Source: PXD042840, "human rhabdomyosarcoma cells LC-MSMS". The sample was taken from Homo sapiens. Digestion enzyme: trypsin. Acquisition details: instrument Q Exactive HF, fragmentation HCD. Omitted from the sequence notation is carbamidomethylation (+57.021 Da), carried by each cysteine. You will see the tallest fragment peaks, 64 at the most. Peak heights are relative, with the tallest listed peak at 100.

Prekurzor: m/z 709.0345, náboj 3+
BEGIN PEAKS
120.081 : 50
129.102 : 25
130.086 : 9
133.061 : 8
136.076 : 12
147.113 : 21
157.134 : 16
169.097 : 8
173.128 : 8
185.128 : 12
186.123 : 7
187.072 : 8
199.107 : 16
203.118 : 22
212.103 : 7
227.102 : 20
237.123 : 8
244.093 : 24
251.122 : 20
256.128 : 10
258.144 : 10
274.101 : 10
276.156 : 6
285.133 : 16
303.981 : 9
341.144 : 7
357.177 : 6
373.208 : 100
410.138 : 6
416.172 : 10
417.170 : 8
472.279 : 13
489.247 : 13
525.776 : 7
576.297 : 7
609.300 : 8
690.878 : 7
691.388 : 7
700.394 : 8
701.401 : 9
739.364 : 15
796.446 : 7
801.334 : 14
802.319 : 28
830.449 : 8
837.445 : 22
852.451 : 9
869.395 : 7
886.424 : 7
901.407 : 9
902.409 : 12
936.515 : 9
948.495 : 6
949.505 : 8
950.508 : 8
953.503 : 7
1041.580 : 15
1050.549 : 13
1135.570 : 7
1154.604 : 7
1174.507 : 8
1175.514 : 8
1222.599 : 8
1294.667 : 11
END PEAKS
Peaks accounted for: 147.11 is y(1); 489.25 is y(4); 1041.58 is y(9); 690.88 is y(12)^2; 129.10 is y(1)-H2O; 130.09 is y(1)-NH3; 251.12 is a(2); 120.08 is imm(F)
Possible sequences:
1. FMPASPNPELPDVKLPMNK | 60%